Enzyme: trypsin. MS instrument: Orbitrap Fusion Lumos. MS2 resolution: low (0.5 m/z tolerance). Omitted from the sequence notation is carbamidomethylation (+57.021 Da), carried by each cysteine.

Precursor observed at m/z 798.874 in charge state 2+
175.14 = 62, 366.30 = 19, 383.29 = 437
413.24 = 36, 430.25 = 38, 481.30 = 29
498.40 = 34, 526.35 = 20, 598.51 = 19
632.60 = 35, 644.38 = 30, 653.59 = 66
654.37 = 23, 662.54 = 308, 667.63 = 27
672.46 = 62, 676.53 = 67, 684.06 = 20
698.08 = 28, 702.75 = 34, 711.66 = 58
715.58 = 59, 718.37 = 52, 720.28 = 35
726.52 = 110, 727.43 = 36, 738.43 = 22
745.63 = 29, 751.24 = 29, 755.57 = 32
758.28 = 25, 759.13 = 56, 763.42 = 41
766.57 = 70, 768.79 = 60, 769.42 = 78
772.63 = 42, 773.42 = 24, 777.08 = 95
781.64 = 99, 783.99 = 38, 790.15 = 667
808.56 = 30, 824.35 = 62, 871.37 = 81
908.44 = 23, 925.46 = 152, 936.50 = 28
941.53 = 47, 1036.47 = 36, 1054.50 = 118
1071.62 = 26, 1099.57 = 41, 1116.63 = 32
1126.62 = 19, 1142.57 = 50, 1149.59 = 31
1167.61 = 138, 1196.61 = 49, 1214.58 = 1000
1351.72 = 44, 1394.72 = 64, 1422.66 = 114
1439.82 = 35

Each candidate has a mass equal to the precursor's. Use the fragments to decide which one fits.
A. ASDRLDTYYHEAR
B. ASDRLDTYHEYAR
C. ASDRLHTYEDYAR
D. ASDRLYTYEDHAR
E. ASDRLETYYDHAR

Option E.

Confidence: 99%
Marked peaks:
m/z 175.14: y(1)+
m/z 366.30: y(3)-NH3+
m/z 383.29: y(3)+
m/z 413.24: b(4)-NH3+
m/z 430.25: b(4)+
m/z 481.30: y(4)-NH3+
m/z 498.40: y(4)+
m/z 526.35: b(5)-NH3+
m/z 662.54: y(10)++
m/z 672.46: b(6)+
m/z 763.42: y(12)++
m/z 773.42: b(7)+
m/z 790.15: p-H2O++
m/z 824.35: y(6)+
m/z 925.46: y(7)+
m/z 936.50: b(8)+
m/z 1036.47: y(8)-H2O+
m/z 1054.50: y(8)+
m/z 1071.62: a(9)+
m/z 1099.57: b(9)+
m/z 1149.59: y(9)-H2O+
m/z 1167.61: y(9)+
m/z 1196.61: b(10)-H2O+
m/z 1214.58: b(10)+
m/z 1351.72: b(11)+
m/z 1394.72: a(12)+
m/z 1422.66: b(12)+